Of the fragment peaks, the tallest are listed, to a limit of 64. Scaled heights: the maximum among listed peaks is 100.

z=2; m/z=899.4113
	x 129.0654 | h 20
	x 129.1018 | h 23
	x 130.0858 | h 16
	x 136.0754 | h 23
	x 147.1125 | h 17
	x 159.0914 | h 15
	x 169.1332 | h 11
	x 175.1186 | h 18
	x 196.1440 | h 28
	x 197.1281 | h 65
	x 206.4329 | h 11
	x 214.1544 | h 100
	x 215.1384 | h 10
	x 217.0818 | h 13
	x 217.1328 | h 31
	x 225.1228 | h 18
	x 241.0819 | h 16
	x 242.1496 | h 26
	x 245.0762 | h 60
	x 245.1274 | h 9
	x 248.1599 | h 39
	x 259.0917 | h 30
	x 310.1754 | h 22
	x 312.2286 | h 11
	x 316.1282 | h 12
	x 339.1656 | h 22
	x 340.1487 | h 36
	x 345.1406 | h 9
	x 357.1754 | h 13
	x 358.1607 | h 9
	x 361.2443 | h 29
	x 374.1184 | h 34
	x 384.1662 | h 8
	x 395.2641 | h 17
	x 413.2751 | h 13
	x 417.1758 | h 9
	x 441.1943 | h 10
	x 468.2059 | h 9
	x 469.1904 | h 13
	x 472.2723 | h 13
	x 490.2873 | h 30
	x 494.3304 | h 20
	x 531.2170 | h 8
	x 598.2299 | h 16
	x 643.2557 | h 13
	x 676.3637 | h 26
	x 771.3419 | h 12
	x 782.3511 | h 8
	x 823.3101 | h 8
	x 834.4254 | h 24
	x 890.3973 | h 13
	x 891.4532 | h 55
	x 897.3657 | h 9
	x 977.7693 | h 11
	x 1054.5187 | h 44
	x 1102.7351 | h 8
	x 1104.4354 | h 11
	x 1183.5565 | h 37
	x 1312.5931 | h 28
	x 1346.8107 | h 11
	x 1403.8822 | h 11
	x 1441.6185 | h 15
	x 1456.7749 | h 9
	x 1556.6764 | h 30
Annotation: y1 +K (147.1125) | y2 +T (248.1599) | y3 +L (361.2443) | y4 +E (490.2873) | y5 +W (676.3637) | y7 +GT (834.4254) | y8 +G (891.4532) | y9 +Y (1054.5187) | y10 +E (1183.5565) | y11 +E (1312.5931) | y13 +DE (1556.6764) | b2 +QI (242.1496) | b3 +D (357.1754) | y1-H2O (129.1018) | y1-NH3 (130.0858) | y4-H2O (472.2723) | b2-NH3 (225.1228) | b3-H2O (339.1656) | b3-NH3 (340.1487) | b4-H2O (468.2059) | b4-NH3 (469.1904) | b5-NH3 (598.2299) | b10-H2O (1104.4354) | a2 (214.1544) | parent-H2O++ (890.3973) | int(LT-H2O) (197.1281) | int(LT) (215.1384) | int(DE-CO) (217.0818) | int(EE-H2O) (241.0819) | int(DE) (245.0762) | int(EE) (259.0917) | int(WE) (316.1282) | int(IDE) (358.1607) | int(DEE) (374.1184) | int(TWE) (417.1758) | Imm-Y (136.0754) | Imm-W (159.0914)
Candidates, best first:
1. QIDEEEYGGTWELTK	99%
Mods: none; Chemical formula: C79H116N18O30; Error: -1.3 ppm; Cleavages seen: 12 of 14; Observed mass: 1796.808 Da; Order not fixed by the main ion series: Q1-I2, G9-T10

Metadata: The origin of the sample is Homo sapiens. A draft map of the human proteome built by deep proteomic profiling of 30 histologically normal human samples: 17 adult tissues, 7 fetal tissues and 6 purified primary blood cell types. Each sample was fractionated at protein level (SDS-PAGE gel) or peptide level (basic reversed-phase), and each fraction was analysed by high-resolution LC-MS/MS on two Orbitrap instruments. Peptide fragmentation: HCD.